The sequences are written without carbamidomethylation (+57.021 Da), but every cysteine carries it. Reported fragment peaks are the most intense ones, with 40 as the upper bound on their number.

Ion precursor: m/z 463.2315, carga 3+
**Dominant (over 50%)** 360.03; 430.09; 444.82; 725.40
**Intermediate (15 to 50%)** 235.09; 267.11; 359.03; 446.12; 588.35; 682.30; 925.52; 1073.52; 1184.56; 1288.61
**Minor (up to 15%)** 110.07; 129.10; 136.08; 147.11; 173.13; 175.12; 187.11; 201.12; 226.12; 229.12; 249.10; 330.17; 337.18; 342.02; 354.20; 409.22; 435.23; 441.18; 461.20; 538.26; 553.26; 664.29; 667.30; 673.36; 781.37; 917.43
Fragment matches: y1 (175.12), b2 (187.11), y6(2+) (337.18), y6 (673.36), y8 (917.43), y10 (1073.52), y11-17 (1184.56), y12 (1288.61)
Match: VSQGVEDGPDTKR
Assignment confidence: 0.90
Molecular formula: C56H94N18O23 | Calculated monoisotopic mass: 1386.6739 Da | Precursor error: -0.9 ppm | Intensity explained: 13% | Bonds covered: 6 of 12 | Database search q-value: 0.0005 | Source protein: SUMO-activating enzyme subunit 1 (SAE1, Q9UBE0) | Residues: 184-196 | Species: Homo sapiens | Order taken from the database: G4-V5, E6-D7, G8-K12

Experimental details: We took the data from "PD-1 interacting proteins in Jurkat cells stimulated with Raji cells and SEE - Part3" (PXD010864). organism=Homo sapiens. Experimental condition: strain: Jurkat T cells with Raji B cells; material: cell lysate; extract: Strep-Tactin affinity purification of PD-1 complexes. Digestion: trypsin. Instrument of acquisition: Orbitrap Fusion Lumos. Fragments with a clear isotope pattern were recalculated as singly charged ions.